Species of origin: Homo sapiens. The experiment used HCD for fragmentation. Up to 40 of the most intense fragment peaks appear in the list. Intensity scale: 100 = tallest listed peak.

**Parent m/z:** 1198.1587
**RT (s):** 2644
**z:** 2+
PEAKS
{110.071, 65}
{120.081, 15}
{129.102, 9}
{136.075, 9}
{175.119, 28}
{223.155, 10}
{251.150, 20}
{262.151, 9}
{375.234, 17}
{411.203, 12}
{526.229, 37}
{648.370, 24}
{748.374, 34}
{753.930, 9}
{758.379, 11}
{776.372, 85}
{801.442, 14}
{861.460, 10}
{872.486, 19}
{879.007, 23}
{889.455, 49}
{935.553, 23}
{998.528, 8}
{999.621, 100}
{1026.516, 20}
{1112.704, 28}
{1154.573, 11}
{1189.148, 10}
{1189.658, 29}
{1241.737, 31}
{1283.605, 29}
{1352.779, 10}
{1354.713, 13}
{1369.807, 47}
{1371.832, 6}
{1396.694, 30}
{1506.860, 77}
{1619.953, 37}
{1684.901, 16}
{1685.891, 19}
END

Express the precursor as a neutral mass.
The value is 2394.303 Da, the product of (m/z − 1.00728) and 2.

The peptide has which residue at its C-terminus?
R, that is, arginine.

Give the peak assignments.
y9 at 999.621, b6 at 776.372, y13 at 1506.860, imm H at 110.071, b7 at 889.455, y12 at 1369.807, y14 at 1619.953, b4 at 526.229, a6 at 748.374, y11 at 1241.737, b11 at 1396.694, precursor-17(2+) at 1189.658, b10 at 1283.605, y1 at 175.119, y10 at 1112.704, y16(2+) at 935.553, y15(2+) at 879.007, int(LH) at 251.150, b8 at 1026.516, y3 at 375.234, b3 at 411.203, b9 at 1154.573, y12-17 at 1352.779, int(LH-28) at 223.155, a7 at 861.460, precursor-18(2+) at 1189.148, y13(2+) at 753.930, y2 at 262.151

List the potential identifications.
[Gln->pyro-Glu]-QWLDLHLHQEIPTSLLILSR [confident, 99%]

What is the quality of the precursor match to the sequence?
The m/z should be 1198.1603 in theory, so the error is -1.3 ppm.

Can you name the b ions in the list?
b3, b4, b6, b7, b8, b9, b10 and b11.